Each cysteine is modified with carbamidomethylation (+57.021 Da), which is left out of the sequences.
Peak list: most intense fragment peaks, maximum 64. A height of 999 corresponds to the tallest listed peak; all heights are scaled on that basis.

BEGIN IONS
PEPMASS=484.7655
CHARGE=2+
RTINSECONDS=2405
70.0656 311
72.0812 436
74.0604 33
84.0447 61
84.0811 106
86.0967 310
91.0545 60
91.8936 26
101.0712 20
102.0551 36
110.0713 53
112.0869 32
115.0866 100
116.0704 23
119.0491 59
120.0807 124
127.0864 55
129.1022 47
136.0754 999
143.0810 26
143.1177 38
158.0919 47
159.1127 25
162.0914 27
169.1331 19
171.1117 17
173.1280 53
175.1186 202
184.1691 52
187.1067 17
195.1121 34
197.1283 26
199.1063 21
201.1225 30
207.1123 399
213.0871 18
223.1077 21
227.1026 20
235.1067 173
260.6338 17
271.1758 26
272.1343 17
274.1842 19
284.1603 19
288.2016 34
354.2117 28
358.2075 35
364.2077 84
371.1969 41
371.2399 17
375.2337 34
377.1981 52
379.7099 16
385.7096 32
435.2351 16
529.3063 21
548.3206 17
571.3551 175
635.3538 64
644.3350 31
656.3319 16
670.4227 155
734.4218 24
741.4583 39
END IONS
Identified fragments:
175.1186 → y1 +R
288.2016 → y2 +L
435.2351 → y3 +M(+15.99)
548.3206 → y4 +L
635.3538 → y5 +S
734.4218 → y6 +V
235.1067 → b2 +YA
158.0919 → y1-NH3
271.1758 → y2-NH3
371.2399 → y3-CH4SO
571.3551 → y5-CH4SO
670.4227 → y6-CH4SO
741.4583 → y7-CH4SO
207.1123 → a2
143.1177 → int(AV-CO)
159.1127 → int(VS-CO)
171.1117 → int(AV)
173.1280 → int(SL-CO)
187.1067 → int(VS)
201.1225 → int(SL)
72.0812 → imm. V
86.0967 → imm. L/I
112.0869 → imm. R-NH3
136.0754 → imm. Y
Putative IDs:
  YAVSLM(+15.99)LR (strong, 90%)
Modified residues: oxidation on M6; Monoisotopic mass: 967.5161 Da; Mass error: +0.4 ppm; Explained intensity: 65%; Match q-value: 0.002; From protein: Albumin (ALB, A0A6I9IHM8); Precursor neutral mass: 967.516 Da; Termini: one end was not made by the enzyme

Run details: Biological source: Vicugna pacos. Sample conditions: material: follicular fluid; time: preovulatory (7-9 mm follicles). The protein sample was treated with trypsin for digestion. Measured on Q Exactive (HCD).